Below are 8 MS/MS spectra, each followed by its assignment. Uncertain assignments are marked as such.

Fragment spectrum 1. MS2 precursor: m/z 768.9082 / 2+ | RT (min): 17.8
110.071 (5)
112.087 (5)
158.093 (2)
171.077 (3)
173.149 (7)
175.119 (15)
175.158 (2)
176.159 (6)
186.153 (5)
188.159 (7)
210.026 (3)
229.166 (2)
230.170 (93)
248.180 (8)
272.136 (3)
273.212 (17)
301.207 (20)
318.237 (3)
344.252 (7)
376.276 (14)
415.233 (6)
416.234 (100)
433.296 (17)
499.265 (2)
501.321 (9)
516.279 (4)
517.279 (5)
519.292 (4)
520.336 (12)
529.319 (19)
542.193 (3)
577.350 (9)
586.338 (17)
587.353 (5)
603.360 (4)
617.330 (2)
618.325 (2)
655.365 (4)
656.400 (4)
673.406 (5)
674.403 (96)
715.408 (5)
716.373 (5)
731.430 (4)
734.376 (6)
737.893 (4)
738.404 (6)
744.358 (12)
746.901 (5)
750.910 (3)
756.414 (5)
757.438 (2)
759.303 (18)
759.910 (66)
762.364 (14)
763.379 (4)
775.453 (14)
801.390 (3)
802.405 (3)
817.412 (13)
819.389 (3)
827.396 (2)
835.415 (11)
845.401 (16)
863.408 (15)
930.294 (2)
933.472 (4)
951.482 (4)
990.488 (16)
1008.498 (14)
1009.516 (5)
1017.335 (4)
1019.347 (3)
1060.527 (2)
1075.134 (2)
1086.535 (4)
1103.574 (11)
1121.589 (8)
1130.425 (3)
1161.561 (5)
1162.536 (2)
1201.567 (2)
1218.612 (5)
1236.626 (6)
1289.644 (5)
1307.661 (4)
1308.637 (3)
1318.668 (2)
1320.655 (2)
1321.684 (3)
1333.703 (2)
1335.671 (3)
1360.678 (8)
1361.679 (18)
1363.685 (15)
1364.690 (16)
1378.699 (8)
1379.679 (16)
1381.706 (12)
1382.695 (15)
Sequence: unidentified

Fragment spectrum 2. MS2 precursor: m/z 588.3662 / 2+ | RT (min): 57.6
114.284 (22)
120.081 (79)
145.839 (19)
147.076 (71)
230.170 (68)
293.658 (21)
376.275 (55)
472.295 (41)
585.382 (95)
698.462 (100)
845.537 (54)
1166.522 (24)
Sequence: (+229.16)-ELLIFLAQ
Match probability: 0.99
Fragment annotation: y1+ = 147.076; b2+ = 472.295; b3+ = 585.382; b4+ = 698.462; b5+ = 845.537; immonium F = 120.081; whole tag = 230.170

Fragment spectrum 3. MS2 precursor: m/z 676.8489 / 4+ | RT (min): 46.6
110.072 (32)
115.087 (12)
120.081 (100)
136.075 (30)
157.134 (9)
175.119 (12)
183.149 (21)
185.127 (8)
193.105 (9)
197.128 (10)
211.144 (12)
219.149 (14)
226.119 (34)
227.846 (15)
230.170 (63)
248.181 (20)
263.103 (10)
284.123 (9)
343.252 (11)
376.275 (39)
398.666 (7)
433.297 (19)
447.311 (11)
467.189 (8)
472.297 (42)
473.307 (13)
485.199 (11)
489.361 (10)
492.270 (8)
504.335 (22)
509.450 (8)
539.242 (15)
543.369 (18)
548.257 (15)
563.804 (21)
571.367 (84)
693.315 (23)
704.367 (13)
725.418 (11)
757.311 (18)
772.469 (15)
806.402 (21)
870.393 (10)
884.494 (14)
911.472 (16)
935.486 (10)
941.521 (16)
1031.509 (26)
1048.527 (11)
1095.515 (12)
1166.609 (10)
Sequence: (+229.16)-LEVPTDGNAGLLAEPQIAM(+15.99)FC(+57.02)GR
Match probability: 0.90
Fragment annotation: y1+ = 175.119; y4+ = 539.242; y6+ = 757.311; y7+ = 870.393; y9+ = 1095.515; y9++ = 548.257; b1+ = 343.252; b2+ = 472.297; b3+ = 571.367; b6+ = 884.494; b7+ = 941.521; y6-CH4SO+ = 693.315; y7-CH4SO+ = 806.402; y9-CH4SO+ = 1031.509; b10-NH3+ = 1166.609; a3+ = 543.369; internal-PTDGN = 485.199; immonium F = 120.081; whole tag = 230.170

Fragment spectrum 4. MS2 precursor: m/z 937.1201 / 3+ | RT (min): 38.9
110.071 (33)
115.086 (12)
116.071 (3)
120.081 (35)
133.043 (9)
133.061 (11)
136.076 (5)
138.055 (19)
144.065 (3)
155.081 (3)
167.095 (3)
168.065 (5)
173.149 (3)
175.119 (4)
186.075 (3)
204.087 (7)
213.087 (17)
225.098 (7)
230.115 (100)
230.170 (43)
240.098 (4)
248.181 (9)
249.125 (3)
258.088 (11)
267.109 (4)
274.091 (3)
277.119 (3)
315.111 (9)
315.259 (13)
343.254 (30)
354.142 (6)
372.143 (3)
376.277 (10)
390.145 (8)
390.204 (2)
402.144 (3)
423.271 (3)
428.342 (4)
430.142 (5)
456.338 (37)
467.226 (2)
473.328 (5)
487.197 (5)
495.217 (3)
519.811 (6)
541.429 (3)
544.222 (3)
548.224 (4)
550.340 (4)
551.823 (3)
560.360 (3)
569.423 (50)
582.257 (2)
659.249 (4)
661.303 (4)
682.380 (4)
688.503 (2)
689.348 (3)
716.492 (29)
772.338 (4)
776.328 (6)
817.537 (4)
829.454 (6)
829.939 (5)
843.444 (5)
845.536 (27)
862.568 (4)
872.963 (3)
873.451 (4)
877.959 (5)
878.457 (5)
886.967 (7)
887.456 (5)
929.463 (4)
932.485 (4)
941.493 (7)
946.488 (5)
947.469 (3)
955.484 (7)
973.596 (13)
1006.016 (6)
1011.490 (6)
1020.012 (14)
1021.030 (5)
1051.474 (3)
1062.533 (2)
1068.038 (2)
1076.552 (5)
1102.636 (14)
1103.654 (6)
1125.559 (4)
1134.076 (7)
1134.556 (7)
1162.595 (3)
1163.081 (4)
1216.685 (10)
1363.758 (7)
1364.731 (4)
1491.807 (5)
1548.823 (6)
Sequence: (+229.16)-IIIFEQENFQGHSHELNGPC(+57.02)PN
Match probability: 0.99
Fragment annotation: y1+ = 133.061; y2+ = 230.115; y3+ = 390.145; y4+ = 487.197; y5+ = 544.222; b1+ = 343.254; b2+ = 456.338; b3+ = 569.423; b4+ = 716.492; b5+ = 845.536; b6+ = 973.596; b7+ = 1102.636; b8+ = 1216.685; b9+ = 1363.758; b10+ = 1491.807; b11+ = 1548.823; b12++ = 843.444; b13++ = 886.967; b14++ = 955.484; b15++ = 1020.012; b16++ = 1076.552; y2-NH3+ = 213.087; b13-H2O++ = 877.959; b13-NH3++ = 878.457; b14-H2O++ = 946.488; b15-NH3++ = 1011.490; b16-NH3++ = 1068.038; a1+ = 315.259; a2+ = 428.342; a3+ = 541.429; a5+ = 817.537; internal-GP = 155.081; internal-HS = 225.098; internal-FE-CO = 249.125; internal-HE = 267.109; internal-FE = 277.119; internal-GPC(+57.02) = 315.111; internal-SHE = 354.142; internal-IFE = 390.204; internal-SHEL = 467.226; immonium H = 110.071; immonium F = 120.081; immonium C(cam) = 133.043; whole tag = 230.170

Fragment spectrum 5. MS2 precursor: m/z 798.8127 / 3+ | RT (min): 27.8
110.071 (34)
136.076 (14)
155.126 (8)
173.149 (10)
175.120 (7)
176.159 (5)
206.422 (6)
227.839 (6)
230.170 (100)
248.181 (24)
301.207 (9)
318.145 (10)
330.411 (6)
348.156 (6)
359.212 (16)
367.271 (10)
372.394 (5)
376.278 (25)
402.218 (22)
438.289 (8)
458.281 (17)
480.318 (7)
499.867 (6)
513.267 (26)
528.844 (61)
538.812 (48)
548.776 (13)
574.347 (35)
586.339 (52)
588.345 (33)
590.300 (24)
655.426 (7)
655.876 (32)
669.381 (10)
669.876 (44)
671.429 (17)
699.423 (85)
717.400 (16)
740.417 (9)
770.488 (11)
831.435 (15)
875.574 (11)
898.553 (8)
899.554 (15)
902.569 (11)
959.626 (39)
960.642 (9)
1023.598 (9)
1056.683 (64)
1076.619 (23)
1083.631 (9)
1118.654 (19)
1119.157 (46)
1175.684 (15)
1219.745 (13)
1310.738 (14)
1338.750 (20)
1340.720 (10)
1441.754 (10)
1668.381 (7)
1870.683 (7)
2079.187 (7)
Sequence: (+229.16)-GDK(+229.16)VW(+31.99)VYPPEK(+229.16)K(+229.16)
Match probability: 0.90
Fragment annotation: y1+ = 376.278; y2++ = 367.271; y4+ = 959.626; y4++ = 480.318; y5+ = 1056.683; y5++ = 528.844; y6+ = 1219.745; b2+ = 402.218; b5+ = 1076.619; b5++ = 538.812; b6+ = 1175.684; b6++ = 588.345; b7+ = 1338.750; b7++ = 669.876; immonium Y = 136.076; whole tag = 230.170

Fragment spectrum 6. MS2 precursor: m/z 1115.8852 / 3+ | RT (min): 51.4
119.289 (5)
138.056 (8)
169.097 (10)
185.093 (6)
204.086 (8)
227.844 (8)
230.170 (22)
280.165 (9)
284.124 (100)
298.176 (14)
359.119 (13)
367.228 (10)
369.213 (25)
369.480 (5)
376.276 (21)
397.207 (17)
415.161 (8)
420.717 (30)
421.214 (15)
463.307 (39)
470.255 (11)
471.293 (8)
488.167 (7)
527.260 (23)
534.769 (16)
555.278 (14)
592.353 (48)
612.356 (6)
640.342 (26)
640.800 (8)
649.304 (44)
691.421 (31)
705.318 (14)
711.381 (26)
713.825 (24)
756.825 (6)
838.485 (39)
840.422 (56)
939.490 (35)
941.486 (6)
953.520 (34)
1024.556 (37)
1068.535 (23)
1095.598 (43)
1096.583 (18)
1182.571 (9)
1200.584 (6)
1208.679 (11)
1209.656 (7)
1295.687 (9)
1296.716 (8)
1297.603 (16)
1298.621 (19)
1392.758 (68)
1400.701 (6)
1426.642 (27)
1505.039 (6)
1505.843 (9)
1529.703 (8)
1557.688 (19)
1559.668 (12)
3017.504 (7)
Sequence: (+229.16)-HC(+57.02)IAEVENDEMPADLPSLAADFVESK(+229.16)
Match probability: 0.99
Fragment annotation: y1+ = 376.276; y2+ = 463.307; y3+ = 592.353; y4+ = 691.421; y5+ = 838.485; y6+ = 953.520; y7+ = 1024.556; y8+ = 1095.598; y9+ = 1208.679; y10+ = 1295.687; y11+ = 1392.758; y12+ = 1505.843; b1+ = 367.228; b2+ = 527.260; b3+ = 640.342; b4+ = 711.381; b5+ = 840.422; b5++ = 420.717; b6+ = 939.490; b6++ = 470.255; b7+ = 1068.535; b7++ = 534.769; b8+ = 1182.571; b9+ = 1297.603; b9++ = 649.304; b10+ = 1426.642; b10++ = 713.825; b11+ = 1557.688; b9-NH3++ = 640.800; b10-NH3++ = 705.318; a3+ = 612.356; internal-PA = 169.097; internal-PS = 185.093; internal-LPS-H2O = 280.165; internal-PAD = 284.124; internal-LPS = 298.176; internal-END = 359.119; internal-PSLA = 369.213; internal-PADL = 397.207; internal-PSLAAD = 555.278; whole tag = 230.170

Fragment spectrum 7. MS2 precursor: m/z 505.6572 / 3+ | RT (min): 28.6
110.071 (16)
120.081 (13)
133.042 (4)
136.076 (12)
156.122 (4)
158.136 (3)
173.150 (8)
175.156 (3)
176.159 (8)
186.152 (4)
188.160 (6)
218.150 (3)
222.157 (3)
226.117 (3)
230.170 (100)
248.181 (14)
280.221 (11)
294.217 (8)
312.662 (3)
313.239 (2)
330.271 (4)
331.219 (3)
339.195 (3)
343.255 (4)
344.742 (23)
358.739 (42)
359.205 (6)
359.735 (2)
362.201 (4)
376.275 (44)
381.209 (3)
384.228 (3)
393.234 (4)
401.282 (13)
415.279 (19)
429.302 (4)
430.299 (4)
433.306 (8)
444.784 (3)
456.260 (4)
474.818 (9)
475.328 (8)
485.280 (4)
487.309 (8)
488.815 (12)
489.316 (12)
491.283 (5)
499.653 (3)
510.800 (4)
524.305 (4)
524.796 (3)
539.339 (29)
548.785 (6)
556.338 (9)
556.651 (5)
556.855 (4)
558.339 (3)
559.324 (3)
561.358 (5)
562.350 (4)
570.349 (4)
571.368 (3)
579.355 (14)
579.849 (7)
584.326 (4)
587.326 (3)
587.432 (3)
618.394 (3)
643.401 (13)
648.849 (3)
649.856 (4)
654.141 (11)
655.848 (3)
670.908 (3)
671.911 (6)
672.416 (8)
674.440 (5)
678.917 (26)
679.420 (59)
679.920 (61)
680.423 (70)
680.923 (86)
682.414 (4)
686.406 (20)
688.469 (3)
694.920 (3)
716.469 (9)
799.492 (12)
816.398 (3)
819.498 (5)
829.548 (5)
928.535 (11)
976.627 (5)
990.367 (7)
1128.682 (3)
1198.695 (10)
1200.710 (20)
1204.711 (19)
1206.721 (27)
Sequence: unidentified

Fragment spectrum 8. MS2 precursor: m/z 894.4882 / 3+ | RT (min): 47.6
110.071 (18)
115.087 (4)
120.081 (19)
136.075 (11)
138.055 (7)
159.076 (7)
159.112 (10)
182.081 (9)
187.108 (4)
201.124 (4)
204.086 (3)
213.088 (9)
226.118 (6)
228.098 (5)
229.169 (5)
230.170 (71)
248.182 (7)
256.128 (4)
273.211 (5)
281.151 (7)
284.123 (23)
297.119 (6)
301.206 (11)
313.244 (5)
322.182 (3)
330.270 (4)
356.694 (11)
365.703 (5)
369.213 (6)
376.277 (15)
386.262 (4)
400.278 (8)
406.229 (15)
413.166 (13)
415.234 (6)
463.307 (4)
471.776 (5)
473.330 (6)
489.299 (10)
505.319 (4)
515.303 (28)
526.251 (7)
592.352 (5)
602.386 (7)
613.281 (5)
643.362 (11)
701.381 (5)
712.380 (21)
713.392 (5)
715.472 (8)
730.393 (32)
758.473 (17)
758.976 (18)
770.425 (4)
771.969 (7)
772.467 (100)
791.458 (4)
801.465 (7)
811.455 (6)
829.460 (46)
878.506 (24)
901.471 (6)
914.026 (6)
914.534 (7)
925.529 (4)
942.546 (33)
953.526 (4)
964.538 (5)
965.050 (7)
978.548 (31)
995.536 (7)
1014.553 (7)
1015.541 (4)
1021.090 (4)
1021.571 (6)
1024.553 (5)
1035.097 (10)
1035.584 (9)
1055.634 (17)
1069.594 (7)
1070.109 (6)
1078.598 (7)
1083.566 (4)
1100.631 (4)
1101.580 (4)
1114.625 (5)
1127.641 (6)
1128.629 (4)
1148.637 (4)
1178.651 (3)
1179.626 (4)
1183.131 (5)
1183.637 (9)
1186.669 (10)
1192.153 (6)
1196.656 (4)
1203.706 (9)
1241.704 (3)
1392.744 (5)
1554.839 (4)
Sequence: (+229.16)-AVDQSVLLMK(+229.16)PDAELSASSVY
Match probability: 0.99
Fragment annotation: y1+ = 182.081; y2+ = 281.151; y5+ = 526.251; y6+ = 613.281; b1+ = 301.206; b2+ = 400.278; b3+ = 515.303; b4+ = 643.362; b5+ = 730.393; b6+ = 829.460; b7+ = 942.546; b8+ = 1055.634; b9+ = 1186.669; b10++ = 772.467; b12++ = 878.506; b13++ = 914.026; b14++ = 978.548; b15++ = 1035.097; b16++ = 1078.598; b5-H2O+ = 712.380; b6-H2O+ = 811.455; b7-NH3+ = 925.529; b16-H2O++ = 1069.594; b18-H2O++ = 1148.637; b19-H2O++ = 1192.153; a1+ = 273.211; a6+ = 801.465; internal-SA = 159.076; internal-SV-CO = 159.112; internal-SV = 187.108; internal-LS = 201.124; internal-PD = 213.088; internal-PDA = 284.123; internal-PDAE = 413.166; internal-LMK(+229.16) = 602.386; internal-MK(+229.16)PD = 701.381; internal-LLMK(+229.16) = 715.472; immonium Y = 136.075; whole tag = 230.170; b13++ isotope = 914.534

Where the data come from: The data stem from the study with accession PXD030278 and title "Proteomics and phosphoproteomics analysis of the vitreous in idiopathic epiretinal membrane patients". Organism(s): Homo sapiens. The sample: material: vitreous humor. Proteolysis: trypsin. Which instrument and fragmentation? Orbitrap Exploris 480 and HCD.